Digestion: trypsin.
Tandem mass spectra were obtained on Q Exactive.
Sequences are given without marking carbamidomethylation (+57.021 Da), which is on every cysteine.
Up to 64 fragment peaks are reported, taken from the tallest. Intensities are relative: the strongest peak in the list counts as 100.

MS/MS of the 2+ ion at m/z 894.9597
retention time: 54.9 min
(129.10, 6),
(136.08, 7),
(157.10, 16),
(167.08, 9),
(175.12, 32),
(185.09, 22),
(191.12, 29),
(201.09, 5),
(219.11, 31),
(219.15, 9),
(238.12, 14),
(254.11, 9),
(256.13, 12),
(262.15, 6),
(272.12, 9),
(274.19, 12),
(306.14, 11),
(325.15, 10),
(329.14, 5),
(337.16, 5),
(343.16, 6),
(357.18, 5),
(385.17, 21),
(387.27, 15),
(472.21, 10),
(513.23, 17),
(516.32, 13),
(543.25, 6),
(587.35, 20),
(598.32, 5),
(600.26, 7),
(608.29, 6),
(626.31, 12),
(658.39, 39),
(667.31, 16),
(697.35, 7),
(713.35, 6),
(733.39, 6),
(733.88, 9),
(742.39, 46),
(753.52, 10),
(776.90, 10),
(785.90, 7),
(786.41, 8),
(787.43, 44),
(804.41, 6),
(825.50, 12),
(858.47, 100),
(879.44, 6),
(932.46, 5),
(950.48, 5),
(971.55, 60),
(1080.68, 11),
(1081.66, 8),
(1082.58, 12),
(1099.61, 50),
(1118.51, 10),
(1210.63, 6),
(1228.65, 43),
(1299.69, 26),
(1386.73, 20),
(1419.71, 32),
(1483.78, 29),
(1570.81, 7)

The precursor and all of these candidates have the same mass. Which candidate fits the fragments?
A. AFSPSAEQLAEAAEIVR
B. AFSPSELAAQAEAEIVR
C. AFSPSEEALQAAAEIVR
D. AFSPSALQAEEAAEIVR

Answer: A

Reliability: high
Assigned peaks: {"SP-CO internal": 157.10, "SP-H2O internal": 167.08, "y1": 175.12, "SP internal": 185.09, "a2": 191.12, "AE internal": 201.09, "b2": 219.11, "PSA-H2O internal": 238.12, "SPS-H2O internal": 254.11, "PSA internal": 256.13, "SPS internal": 272.12, "y2": 274.19, "b3": 306.14, "AEQ internal": 329.14, "SPSA internal": 343.16, "PSAE internal": 385.17, "y3": 387.27, "PSAEQ internal": 513.23, "y4": 516.32, "b6-H2O": 543.25, "y5": 587.35, "PSAEQL internal": 626.31, "y6": 658.39, "y14-H2O++": 733.39, "y14-NH3++": 733.88, "y14++": 742.39, "y15-H2O++": 776.90, "y15++": 785.90, "y15++ isotope": 786.41, "y7": 787.43, "y8": 858.47, "y9": 971.55, "y10-NH3": 1082.58, "y10": 1099.61, "y11": 1228.65, "y12": 1299.69, "y13": 1386.73, "y14": 1483.78, "y15": 1570.81}